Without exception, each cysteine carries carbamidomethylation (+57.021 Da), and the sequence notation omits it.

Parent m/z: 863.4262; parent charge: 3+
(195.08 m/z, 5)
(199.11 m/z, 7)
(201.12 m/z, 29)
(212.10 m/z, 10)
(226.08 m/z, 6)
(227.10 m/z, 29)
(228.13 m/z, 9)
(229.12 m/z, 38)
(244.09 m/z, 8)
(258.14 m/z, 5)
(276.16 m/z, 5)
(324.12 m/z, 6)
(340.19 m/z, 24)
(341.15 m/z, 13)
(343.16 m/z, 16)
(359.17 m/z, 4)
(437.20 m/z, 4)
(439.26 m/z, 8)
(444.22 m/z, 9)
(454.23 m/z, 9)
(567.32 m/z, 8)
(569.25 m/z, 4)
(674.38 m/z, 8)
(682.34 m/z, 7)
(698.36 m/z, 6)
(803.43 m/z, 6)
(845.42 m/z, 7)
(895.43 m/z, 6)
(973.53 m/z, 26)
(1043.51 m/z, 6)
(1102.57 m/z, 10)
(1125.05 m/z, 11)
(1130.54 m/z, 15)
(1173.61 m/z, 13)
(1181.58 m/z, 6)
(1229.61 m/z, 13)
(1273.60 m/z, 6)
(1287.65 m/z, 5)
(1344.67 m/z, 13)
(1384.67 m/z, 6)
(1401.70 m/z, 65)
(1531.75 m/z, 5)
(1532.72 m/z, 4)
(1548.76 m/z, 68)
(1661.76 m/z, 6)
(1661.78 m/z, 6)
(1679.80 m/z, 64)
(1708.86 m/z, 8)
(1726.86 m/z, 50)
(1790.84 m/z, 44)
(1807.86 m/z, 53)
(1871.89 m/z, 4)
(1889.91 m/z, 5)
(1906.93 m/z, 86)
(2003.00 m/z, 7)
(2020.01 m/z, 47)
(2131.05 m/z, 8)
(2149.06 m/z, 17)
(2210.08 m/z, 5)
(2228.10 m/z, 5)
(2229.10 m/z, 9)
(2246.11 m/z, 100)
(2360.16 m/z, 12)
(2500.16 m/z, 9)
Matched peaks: 2246.11 = y20, 1906.93 = y17, 1548.76 = y14, 1401.70 = y13, 1679.80 = y15, 1807.86 = y16, 2020.01 = y18, 1790.84 = y16-17, 229.12 = b2, 227.10 = internal-PE, 201.12 = a2, 973.53 = y8, 340.19 = internal-PEI, 2149.06 = y19, 343.16 = b3, 1344.67 = y12, 341.15 = internal-ENP, 1173.61 = y10, 2360.16 = y21, 212.10 = internal-NP, 1102.57 = y9, 228.13 = internal-VQ, 454.23 = internal-NPEI, 2229.10 = y20-18 iso1, 674.38 = y5, 2131.05 = y19-18, 567.32 = internal-PEIVQ, 439.26 = internal-PEIV, 244.09 = internal-EN, 199.11 = internal-PE-28, 2003.00 = y18-17, 682.34 = b6, 895.43 = y16-18^2, 1661.78 = y15-18, 803.43 = y6, 698.36 = internal-PEIVQM, 1384.67 = y13-17, 226.08 = internal-EN-18, 1889.91 = y17-17, 1287.65 = y11, 1531.75 = y14-17, 276.16 = y2, 258.14 = y2-18, 2228.10 = y20-18, 359.17 = internal-VQM
Possible peptides:
* VENPEIVQMFGGNAEGLERELEK (99%)
Mods: none | Bond coverage: 17 of 22

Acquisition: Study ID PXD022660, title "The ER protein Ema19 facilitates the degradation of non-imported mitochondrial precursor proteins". Species in the dataset: Chlamydomonas reinhardtii and Saccharomyces cerevisiae. Experimental condition: material: cell lysate; medium: full medium with 2% glucose; extract: GFP-Trap co-immunoprecipitation, on-bead tryptic digest. Protein cleavage by trypsin. MS used: Q Exactive HF. Multiply charged fragments may be listed at their singly charged m/z, since the data were charge-deconvoluted.